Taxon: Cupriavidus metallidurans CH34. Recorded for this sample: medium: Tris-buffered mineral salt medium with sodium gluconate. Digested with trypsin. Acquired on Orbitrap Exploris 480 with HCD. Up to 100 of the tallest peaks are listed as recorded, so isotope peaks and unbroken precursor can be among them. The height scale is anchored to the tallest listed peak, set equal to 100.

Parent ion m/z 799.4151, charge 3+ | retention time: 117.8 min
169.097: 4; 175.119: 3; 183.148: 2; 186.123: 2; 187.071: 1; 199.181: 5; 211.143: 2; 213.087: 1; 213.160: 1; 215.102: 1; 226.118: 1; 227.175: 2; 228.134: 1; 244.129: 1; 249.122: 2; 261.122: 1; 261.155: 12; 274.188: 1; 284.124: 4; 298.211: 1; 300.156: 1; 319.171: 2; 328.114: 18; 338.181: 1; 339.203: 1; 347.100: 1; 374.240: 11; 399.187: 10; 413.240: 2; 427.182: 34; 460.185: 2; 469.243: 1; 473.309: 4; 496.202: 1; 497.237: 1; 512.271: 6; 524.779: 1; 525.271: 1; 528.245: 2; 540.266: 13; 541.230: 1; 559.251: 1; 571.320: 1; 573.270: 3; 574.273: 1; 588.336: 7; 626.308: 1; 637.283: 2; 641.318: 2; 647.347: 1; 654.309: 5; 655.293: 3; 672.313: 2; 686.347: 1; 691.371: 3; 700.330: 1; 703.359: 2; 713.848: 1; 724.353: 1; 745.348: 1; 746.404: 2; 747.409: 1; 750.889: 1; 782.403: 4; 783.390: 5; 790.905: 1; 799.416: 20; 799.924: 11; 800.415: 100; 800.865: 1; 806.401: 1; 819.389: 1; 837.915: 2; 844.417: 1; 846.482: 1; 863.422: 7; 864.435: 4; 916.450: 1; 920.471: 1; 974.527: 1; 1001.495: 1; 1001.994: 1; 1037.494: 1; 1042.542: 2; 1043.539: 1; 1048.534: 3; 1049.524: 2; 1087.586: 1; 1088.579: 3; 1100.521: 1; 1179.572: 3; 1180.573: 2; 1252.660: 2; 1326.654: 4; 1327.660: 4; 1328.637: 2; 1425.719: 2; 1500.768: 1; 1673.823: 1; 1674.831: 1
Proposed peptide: LLPADGGVTFVFMK(cam)GDASTIGSR
Certainty: about even
Assignments: 799.416: precursor 3+ | 863.422: y9 | 199.181: a2 | 1326.654: y12 | 1327.660: y12 isotope | 1048.534: y10 | 1179.572: y11 | 175.119: y1 | 691.371: y7 | 1425.719: y13 | 319.171: y3 | 227.175: b2 | 1180.573: y11 isotope | 1001.994: y19 2+ isotope | 844.417: b16-H2O 2+ | 806.401: y8 | 1673.823: y15 | 1674.831: y15 isotope | 1001.495: y19 2+ | 524.779: y10 2+